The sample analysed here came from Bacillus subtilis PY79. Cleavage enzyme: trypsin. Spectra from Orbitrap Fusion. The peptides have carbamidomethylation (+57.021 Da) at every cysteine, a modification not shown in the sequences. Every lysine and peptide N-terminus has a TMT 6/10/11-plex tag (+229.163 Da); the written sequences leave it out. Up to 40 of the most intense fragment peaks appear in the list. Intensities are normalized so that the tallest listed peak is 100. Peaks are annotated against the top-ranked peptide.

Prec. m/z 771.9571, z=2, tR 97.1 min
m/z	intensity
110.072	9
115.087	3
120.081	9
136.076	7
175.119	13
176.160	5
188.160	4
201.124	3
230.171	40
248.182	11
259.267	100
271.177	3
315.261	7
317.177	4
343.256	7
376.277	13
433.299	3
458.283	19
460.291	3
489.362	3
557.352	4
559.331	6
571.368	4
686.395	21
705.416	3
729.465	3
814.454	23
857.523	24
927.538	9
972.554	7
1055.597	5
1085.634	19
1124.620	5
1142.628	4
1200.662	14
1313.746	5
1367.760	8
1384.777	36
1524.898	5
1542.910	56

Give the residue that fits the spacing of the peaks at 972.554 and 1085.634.
The two peaks differ by 113.080; this matches leucine or isoleucine (L/I), residue mass 113.084.

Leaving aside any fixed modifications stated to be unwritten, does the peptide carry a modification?
Reportable modification: yes; deamidation on N4.

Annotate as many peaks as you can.
175.12 [y1 +R] | 729.47 [y6] | 857.52 [y7 +Q] | 972.55 [y8 +N[Deamidated]] | 1085.63 [y9 +I] | 1200.66 [y10 +D] | 343.26 [b1 +I] | 458.28 [b2 +D] | 571.37 [b3 +I] | 686.40 [b4 +N[Deamidated]] | 814.45 [b5 +Q] | 927.54 [b6 +L] | 1055.60 [b7 +Q] | 1142.63 [b8 +S] | 271.18 [y2-17] | 1124.62 [b8-18] | 315.26 [a1] | 1542.91 [precursor] | 230.17 [whole tag]

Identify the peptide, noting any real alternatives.
IDIN[Deamidated]QLQSLLR (confidence 99%)